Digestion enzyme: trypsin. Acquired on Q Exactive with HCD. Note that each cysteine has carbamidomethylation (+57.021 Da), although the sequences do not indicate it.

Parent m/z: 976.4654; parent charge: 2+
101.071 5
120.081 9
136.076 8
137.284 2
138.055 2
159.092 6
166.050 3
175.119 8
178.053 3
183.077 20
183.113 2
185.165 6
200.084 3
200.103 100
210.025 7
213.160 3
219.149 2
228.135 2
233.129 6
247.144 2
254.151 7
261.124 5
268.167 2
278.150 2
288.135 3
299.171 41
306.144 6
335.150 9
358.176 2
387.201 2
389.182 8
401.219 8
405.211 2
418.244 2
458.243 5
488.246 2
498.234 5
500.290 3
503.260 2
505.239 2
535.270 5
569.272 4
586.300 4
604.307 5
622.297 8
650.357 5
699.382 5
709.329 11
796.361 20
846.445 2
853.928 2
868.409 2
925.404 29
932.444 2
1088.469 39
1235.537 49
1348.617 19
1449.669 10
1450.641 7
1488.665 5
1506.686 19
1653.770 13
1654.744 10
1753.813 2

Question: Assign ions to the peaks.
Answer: 175.119: y1 +R | 335.150: y2 +C | 535.270: y4 +SI | 622.297: y5 +S | 709.329: y6 +S | 796.361: y7 +S | 925.404: y8 +E | 1088.469: y9 +Y | 1235.537: y10 +F | 1348.617: y11 +L | 1449.669: y12 +T | 1506.686: y13 +G | 1653.770: y14 +F | 200.103: b2 +AQ | 299.171: b3 +V | 503.260: b5 +FG | 604.307: b6 +T | 1488.665: y13-H2O | 868.409: y15-NH3²⁺ | 183.077: b2-NH3 | 586.300: b6-H2O | 699.382: b7-H2O | 846.445: b8-H2O | 219.149: internal-VF-CO | 228.135: internal-QV | 247.144: internal-VF | 288.135: internal-FGT-H2O | 306.144: internal-FGT | 405.211: internal-VFGT | 101.071: imm(Q) | 120.081: imm(F) | 136.076: imm(Y)

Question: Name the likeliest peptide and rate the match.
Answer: AQVFGTLFYESSSSICR
Confidence: confident

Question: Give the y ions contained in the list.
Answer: y1, y2, y4, y5, y6, y7, y8, y9, y10, y11, y12, y13 and y14.